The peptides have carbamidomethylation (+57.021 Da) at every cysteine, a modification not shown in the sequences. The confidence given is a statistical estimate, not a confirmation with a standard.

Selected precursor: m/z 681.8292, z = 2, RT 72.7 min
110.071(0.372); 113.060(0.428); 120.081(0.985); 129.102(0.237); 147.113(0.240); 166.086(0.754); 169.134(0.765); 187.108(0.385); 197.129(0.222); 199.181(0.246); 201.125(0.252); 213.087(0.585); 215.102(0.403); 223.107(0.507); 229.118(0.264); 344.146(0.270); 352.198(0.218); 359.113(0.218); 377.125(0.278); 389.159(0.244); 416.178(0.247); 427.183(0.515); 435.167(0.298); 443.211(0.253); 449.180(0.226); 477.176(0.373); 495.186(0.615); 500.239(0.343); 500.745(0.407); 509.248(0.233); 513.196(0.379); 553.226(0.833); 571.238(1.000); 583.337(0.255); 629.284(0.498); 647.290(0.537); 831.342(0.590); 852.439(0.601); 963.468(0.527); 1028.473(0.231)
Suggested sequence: LNDGHFM(ox)PVLGF (confidence 45%)
Observed mass: 1361.644 Da
Matched peaks:
110.071(0.372) [Imm-H]; 113.060(0.428) [?]; 120.081(0.985) [Imm-F]; 129.102(0.237) [?]; 147.113(0.240) [?]; 166.086(0.754) [y1]; 169.134(0.765) [?]; 187.108(0.385) [?]; 197.129(0.222) [?]; 199.181(0.246) [?]; 201.125(0.252) [?]; 213.087(0.585) [?]; 215.102(0.403) [?]; 223.107(0.507) [y2]; 229.118(0.264) [?]; 344.146(0.270) [?]; 352.198(0.218) [?]; 359.113(0.218) [?]; 377.125(0.278) [?]; 389.159(0.244) [?]; 416.178(0.247) [b7++]; 427.183(0.515) [?]; 435.167(0.298) [?]; 443.211(0.253) [?]; 449.180(0.226) [?]; 477.176(0.373) [?]; 495.186(0.615) [?]; 500.239(0.343) [?]; 500.745(0.407) [?]; 509.248(0.233) [?]; 513.196(0.379) [?]; 553.226(0.833) [?]; 571.238(1.000) [?]; 583.337(0.255) [?]; 629.284(0.498) [?]; 647.290(0.537) [?]; 831.342(0.590) [b7]; 852.439(0.601) [?]; 963.468(0.527) [y8]; 1028.473(0.231) [?]

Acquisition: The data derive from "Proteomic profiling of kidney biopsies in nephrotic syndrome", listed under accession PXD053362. organism=Homo sapiens. The sample: material: laser-microdissected kidney biopsy tissue (FFPE); clinical group: idiopathic nephrotic syndrome. The proteins underwent trypsin digestion. Instrument = Orbitrap Exploris 480; fragmentation = HCD.